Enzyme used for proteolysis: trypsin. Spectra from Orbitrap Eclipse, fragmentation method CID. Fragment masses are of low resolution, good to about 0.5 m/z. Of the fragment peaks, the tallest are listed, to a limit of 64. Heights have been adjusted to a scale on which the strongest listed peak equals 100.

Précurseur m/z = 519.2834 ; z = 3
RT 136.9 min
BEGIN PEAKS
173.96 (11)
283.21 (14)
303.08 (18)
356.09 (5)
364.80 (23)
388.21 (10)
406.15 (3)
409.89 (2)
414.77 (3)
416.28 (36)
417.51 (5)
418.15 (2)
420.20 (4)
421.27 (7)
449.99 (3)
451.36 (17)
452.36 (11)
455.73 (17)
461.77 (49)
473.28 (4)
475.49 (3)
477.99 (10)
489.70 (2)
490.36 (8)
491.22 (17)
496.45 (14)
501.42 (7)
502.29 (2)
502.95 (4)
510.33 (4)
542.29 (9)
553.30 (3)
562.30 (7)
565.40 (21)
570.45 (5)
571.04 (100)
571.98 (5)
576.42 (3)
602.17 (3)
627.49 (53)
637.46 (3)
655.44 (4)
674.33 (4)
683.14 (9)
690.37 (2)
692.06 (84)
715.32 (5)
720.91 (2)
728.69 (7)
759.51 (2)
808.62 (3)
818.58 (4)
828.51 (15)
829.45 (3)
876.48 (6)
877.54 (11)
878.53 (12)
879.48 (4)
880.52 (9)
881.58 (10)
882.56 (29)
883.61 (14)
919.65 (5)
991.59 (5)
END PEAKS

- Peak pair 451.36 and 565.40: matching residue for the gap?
  It works out to 114.04, which fits asparagine (N) (residue mass 114.04).

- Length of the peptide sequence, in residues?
  Length: 10 residues.

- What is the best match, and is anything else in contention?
  1. [Acetyl]-MELGELLYNK[TMTpro] - very high, 99%

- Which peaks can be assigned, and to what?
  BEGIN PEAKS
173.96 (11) b1
283.21 (14) y2²⁺
303.08 (18) b2
356.09 (5) unknown
364.80 (23) y3²⁺
388.21 (10) a3
406.15 (3) unknown
409.89 (2) unknown
414.77 (3) b7²⁺
416.28 (36) b3
417.51 (5) unknown
418.15 (2) unknown
420.20 (4) unknown
421.27 (7) unknown
449.99 (3) unknown
451.36 (17) y1
452.36 (11) unknown
455.73 (17) unknown
461.77 (49) unknown
473.28 (4) b4
475.49 (3) unknown
477.99 (10) y5²⁺
489.70 (2) unknown
490.36 (8) unknown
491.22 (17) unknown
496.45 (14) b8²⁺
501.42 (7) unknown
502.29 (2) unknown
502.95 (4) unknown
510.33 (4) unknown
542.29 (9) y6²⁺
553.30 (3) b9²⁺
562.30 (7) unknown
565.40 (21) y2
570.45 (5) unknown
571.04 (100) y7²⁺
571.98 (5) unknown
576.42 (3) unknown
602.17 (3) b5
627.49 (53) y8²⁺
637.46 (3) unknown
655.44 (4) unknown
674.33 (4) unknown
683.14 (9) y9-H2O²⁺
690.37 (2) unknown
692.06 (84) y9²⁺
715.32 (5) b6
720.91 (2) unknown
728.69 (7) unknown
759.51 (2) unknown
808.62 (3) unknown
818.58 (4) unknown
828.51 (15) b7
829.45 (3) b7 iso1
876.48 (6) unknown
877.54 (11) unknown
878.53 (12) unknown
879.48 (4) unknown
880.52 (9) unknown
881.58 (10) unknown
882.56 (29) unknown
883.61 (14) unknown
919.65 (5) unknown
991.59 (5) b8
END PEAKS

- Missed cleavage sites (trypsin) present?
  None present.